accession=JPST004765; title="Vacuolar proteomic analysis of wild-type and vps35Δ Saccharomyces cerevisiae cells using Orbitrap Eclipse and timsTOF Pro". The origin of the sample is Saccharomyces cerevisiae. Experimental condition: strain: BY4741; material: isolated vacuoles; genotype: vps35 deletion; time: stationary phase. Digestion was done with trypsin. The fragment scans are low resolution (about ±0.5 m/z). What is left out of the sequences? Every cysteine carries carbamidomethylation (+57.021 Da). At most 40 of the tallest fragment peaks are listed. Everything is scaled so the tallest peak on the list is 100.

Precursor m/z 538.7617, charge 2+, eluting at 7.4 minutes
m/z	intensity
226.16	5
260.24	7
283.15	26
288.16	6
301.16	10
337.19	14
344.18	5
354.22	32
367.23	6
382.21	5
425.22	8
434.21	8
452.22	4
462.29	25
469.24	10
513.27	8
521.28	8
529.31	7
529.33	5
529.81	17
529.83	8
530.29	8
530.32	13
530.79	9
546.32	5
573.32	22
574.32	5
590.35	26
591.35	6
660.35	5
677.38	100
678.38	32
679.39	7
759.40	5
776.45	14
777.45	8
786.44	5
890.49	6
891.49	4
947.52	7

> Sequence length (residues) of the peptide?
Peptide length = 10 residues.

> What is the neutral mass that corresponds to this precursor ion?
It comes to 1075.509 Da, via (m/z − 1.00728) × 2.

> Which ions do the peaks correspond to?
y2 +LK at 260.24, y4 +SD at 462.29, y5 +Q at 590.35, y6 +S at 677.38, y7 +V at 776.45, y8 +N at 890.49, y9 +G at 947.52, b3 +EGN at 301.16, y5-NH3 at 573.32, y6-NH3 at 660.35, y7-NH3 at 759.40, b3-H2O at 283.15, b4-H2O at 382.21, b5-H2O at 469.24, precursor-H2O++ at 529.81, y5-NH3 iso1 at 574.32, y5 iso1 at 591.35, y6 iso1 at 678.38, y7 iso1 at 777.45, y8 iso1 at 891.49

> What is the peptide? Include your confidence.
EGNVSQSDLK
Probability correct: 99%
Other contenders: none

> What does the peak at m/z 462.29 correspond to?
m/z: 462.29 | Ion: y4 | Description: the last 4 residues (SDLK), charge 1+

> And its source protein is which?
Chitin synthase regulator SKT5 (SKT5, P34226), residues 242 to 251.

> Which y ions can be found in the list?
y2, y4, y5, y6, y7, y8 and y9.